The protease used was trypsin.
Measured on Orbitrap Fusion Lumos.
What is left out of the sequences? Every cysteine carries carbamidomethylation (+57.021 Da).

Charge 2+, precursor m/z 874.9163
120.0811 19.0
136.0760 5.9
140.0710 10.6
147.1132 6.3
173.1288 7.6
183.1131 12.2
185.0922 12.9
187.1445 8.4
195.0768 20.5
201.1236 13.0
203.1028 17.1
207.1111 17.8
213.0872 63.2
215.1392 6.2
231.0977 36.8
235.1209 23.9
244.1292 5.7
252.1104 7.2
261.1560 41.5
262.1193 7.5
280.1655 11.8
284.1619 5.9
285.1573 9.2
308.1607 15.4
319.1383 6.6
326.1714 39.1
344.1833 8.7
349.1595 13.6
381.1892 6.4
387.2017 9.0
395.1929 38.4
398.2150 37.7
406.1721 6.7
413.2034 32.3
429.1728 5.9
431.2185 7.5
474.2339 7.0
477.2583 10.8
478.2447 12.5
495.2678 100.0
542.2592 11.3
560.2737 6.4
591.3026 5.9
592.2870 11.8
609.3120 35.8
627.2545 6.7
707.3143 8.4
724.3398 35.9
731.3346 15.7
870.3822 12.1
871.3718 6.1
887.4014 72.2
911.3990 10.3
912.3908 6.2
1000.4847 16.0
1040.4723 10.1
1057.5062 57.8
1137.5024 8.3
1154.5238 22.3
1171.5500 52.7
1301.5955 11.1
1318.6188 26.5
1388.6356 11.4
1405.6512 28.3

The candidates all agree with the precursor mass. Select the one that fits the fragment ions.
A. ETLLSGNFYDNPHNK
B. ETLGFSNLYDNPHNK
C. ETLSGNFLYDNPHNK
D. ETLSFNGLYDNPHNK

Answer: D (ETLSFNGLYDNPHNK).

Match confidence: 99%
Peaks accounted for:
147.1132  y1
261.1560  y2
398.2150  y3
495.2678  y4
609.3120  y5
724.3398  y6
887.4014  y7
1000.4847  y8
1057.5062  y9
1171.5500  y10
1318.6188  y11
1405.6512  y12
231.0977  b2
344.1833  b3
431.2185  b4
244.1292  y2-NH3
381.1892  y3-NH3
477.2583  y4-H2O
478.2447  y4-NH3
592.2870  y5-NH3
707.3143  y6-NH3
870.3822  y7-NH3
1040.4723  y9-NH3
1154.5238  y10-NH3
1301.5955  y11-NH3
1388.6356  y12-NH3
213.0872  b2-H2O
326.1714  b3-H2O
413.2034  b4-H2O
560.2737  b5-H2O
731.3346  b7-H2O
203.1028  a2
173.1288  LS-CO internal
183.1131  LS-H2O internal
187.1445  TL-CO internal
201.1236  LS internal
215.1392  TL internal
235.1209  PH internal
252.1104  HN internal
262.1193  FN internal
285.1573  NGL internal
319.1383  FNG internal
349.1595  NPH internal
406.1721  SFNG internal
120.0811  immonium F
136.0760  immonium Y